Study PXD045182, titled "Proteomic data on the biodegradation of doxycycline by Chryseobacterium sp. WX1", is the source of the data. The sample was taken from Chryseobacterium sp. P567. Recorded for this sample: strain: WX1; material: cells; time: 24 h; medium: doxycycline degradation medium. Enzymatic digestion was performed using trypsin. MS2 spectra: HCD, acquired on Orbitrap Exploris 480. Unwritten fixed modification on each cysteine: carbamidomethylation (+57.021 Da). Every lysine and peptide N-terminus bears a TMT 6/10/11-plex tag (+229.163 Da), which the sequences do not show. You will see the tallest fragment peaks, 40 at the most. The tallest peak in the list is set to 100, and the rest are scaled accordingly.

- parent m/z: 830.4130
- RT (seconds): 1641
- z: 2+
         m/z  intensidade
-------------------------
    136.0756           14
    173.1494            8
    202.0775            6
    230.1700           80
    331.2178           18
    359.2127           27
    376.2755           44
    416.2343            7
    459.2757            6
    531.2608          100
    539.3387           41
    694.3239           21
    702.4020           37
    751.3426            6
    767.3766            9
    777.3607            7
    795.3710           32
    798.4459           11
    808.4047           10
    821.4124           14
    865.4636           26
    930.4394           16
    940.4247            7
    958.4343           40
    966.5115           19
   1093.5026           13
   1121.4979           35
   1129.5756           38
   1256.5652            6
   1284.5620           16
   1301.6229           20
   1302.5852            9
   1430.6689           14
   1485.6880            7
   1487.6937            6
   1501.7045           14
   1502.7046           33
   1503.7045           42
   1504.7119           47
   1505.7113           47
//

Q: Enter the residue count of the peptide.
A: The peptide has 9 residues.

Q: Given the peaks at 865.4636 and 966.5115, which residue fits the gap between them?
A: Between the peaks lies a gap of 101.0479, matching threonine (T), for which the residue mass is 101.0477.

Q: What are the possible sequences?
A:
#1 EGDYTYYYK | 90%

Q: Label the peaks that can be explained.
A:
  531.26 b(3)
  230.17 whole tag
  376.28 y(1)
  539.34 y(2)
  958.43 b(6)
  1129.58 y(6)
  702.40 y(3)
  1121.50 b(7)
  795.37 b(5)
  359.21 b(1)
  865.46 y(4)
  694.32 b(4)
  1301.62 y(8)
  966.51 y(5)
  331.22 a(1)
  930.44 a(6)
  1284.56 b(8)
  136.08 imm. Y
  821.41 parent-18^2
  1093.50 a(7)
  767.38 a(5)
  416.23 b(2)
  777.36 b(5)-18
  940.42 b(6)-18
  1256.57 a(8)

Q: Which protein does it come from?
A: prolyl oligopeptidase (EU348_13480, A0A411DP54, Chryseobacterium indologenes), residues 99 to 107; number of other genes with the same peptide: 1.

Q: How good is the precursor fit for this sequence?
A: Referenced to the computed m/z of 830.4190, the error is -7.2 ppm.

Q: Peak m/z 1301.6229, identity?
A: m/z 1301.6229 corresponds to y(8), i.e. the last 8 residues (GDYTYYYK), charge 1+.

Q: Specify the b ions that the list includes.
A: b1, b2, b3, b4, b5, b6, b7 and b8.